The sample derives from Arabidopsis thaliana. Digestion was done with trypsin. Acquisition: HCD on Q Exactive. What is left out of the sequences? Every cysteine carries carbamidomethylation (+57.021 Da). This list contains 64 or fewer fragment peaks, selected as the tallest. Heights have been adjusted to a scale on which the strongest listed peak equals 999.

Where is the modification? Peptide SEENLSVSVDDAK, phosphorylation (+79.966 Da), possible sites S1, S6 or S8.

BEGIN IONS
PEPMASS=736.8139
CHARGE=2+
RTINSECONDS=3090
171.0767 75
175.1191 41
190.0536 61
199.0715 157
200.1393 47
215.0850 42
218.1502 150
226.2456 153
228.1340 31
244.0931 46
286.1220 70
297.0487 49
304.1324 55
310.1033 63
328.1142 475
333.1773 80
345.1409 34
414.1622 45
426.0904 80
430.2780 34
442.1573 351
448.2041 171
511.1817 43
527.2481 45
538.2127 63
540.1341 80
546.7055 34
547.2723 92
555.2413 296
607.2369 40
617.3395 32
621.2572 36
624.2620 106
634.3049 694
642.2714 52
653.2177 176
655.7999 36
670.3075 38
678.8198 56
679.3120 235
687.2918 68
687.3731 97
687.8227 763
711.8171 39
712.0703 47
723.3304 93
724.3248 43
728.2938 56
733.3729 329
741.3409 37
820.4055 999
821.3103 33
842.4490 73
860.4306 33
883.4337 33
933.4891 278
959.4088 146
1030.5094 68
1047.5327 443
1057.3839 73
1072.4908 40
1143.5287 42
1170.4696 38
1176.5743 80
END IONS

S1 fits y8 at 820.4055, y9 at 933.4891 and y10 at 1047.5327; the alternative, S6, fails to. ion(s): y6 at 634.3049, y8 at 820.4055 and y10 at 1047.5327 | fits: S1 | does not fit: S8. site: S1 | peptide: S[+79.9663]EENLSVSVDDAK.

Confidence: very strong
What each peak is:
- 218.1502: y2
- 333.1773: y3
- 448.2041: y4
- 547.2723: y5
- 634.3049: y6
- 733.3729: y7
- 820.4055: y8
- 933.4891: y9
- 1047.5327: y10
- 1176.5743: y11
- 297.0487: b2
- 426.0904: b3
- 540.1341: b4
- 653.2177: b5
- 200.1393: y2-H2O
- 1030.5094: y10-NH3
- 199.0715: b2-H3PO4
- 328.1142: b3-H3PO4
- 442.1573: b4-H3PO4
- 555.2413: b5-H3PO4
- 642.2714: b6-H3PO4
- 741.3409: b7-H3PO4
- 821.3103: b7-H2O
- 687.8227: precursor-H3PO4++
- 728.2938: precursor-NH3++
- 228.1340: int(NL)
- 244.0931: int(EN)